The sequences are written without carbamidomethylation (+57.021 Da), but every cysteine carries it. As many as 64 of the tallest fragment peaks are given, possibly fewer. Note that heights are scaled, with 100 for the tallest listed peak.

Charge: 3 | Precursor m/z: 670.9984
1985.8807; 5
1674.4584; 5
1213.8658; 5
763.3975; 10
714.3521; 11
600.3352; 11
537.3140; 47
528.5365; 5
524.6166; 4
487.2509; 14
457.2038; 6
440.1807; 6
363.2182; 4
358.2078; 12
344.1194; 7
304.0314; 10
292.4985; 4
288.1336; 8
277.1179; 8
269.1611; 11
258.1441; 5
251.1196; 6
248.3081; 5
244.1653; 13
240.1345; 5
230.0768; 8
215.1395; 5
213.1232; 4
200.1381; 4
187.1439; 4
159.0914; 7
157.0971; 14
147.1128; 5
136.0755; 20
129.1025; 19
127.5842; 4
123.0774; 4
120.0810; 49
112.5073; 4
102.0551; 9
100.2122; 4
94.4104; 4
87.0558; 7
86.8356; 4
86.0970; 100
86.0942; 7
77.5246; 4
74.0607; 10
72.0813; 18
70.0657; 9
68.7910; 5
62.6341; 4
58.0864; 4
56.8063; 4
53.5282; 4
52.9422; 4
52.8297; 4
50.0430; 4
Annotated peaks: 147.11 y1+, 74.06 y1++, 244.17 y2+, 358.21 y3+, 487.25 y4+, 600.34 y5+, 763.40 y6+, 157.10 b2+, 258.14 b3+, 240.13 b3-H2O+, 129.10 a2+, 187.14 TL-CO internal, 215.14 TL internal, 277.12 FE internal, 288.13 TW internal, 440.18 FEY internal, 70.07 imm. P, 72.08 imm. V, 86.10 imm. L/I, 87.06 imm. N, 102.06 imm. E, 120.08 imm. F, 136.08 imm. Y, 159.09 imm. W
Candidate sequences:
1. GVTWEGQTLFEYLENPK | 0.99
Formula: C93H135N21O29 | Theoretical neutral mass: 2009.9735 Da | Error: -0.0 ppm | Explained intensity: 63% | Bond coverage: 8 of 16 | Protein match: Cytochrome c (CNAG_00716, J9VHI6) | Organism: Cryptococcus neoformans | Precursor neutral mass: 2009.973 Da | Residues whose order the peaks leave open: G1-V2, W4-E11

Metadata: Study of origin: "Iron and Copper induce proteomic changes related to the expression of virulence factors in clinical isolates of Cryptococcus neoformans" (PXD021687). Sample: Cryptococcus neoformans VNI. Conditions of this sample: strain: clinical isolate 2807 (VNI); material: cytoplasmic protein extract of yeast cells; medium: minimal medium. Peptides were produced with trypsin as the protease. These spectra were measured on Q Exactive HF.